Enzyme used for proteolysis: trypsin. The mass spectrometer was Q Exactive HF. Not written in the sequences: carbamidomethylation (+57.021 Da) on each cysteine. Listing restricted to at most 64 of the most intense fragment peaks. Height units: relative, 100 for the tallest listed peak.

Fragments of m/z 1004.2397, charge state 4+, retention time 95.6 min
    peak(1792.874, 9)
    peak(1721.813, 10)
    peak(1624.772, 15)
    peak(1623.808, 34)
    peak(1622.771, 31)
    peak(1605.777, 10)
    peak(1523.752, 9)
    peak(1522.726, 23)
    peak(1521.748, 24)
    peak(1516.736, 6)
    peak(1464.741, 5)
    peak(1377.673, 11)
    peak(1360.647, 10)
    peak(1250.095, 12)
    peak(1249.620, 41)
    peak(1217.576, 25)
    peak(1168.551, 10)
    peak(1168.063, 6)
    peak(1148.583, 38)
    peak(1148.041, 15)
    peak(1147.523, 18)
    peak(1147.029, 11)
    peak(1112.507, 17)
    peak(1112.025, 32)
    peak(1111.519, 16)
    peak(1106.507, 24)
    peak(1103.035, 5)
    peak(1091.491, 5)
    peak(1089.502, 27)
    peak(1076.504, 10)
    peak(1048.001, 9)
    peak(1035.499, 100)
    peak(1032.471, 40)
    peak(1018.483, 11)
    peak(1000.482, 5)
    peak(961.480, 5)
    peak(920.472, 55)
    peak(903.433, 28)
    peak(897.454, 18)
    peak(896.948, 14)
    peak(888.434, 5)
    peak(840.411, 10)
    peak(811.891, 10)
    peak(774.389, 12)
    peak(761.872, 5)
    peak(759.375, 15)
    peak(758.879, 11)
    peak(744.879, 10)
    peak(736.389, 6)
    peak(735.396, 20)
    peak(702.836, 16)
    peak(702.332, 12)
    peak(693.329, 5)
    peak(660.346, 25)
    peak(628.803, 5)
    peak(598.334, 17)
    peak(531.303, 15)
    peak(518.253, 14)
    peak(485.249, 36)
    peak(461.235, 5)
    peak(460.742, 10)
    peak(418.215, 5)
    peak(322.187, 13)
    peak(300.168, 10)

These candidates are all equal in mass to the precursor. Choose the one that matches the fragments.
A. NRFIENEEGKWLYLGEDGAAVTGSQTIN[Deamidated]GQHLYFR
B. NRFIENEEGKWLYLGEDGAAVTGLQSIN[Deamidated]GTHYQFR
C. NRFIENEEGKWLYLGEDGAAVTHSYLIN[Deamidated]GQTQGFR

Choose A, NRFIENEEGKWLYLGEDGAAVTGSQTIN[Deamidated]GQHLYFR. How many b and y ions does each candidate match? 33 for A, 25 for B and 23 for C.

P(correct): 99%
Assignments: 300.168 internal WL, 322.187 y2, 418.215 b3, 460.742 y7²⁺, 485.249 y3, 518.253 y8²⁺, 531.303 b4, 598.334 y4, 660.346 b5, 693.329 b11-H2O²⁺, 702.332 b11²⁺, 702.836 b11²⁺ isotope, 735.396 y5, 758.879 b12²⁺, 759.375 b12²⁺ isotope, 774.389 b6, 811.891 y14²⁺, 840.411 b13²⁺, 888.434 b14-NH3²⁺, 896.948 b14²⁺, 897.454 b14²⁺ isotope, 903.433 b7, 920.472 y7, 1018.483 y19²⁺, 1032.471 b8, 1035.499 y8, 1089.502 b9, 1103.035 b19-NH3²⁺, 1111.519 b19²⁺, 1112.025 b19²⁺ isotope, 1147.029 b20²⁺, 1147.523 b20²⁺ isotope, 1148.583 y9, 1168.063 y22²⁺, 1217.576 b10, 1249.620 y10, 1360.647 y11-NH3, 1377.673 y11, 1464.741 y12, 1516.736 b12, 1521.748 y13, 1605.777 y14-NH3, 1622.771 y14, 1792.874 b14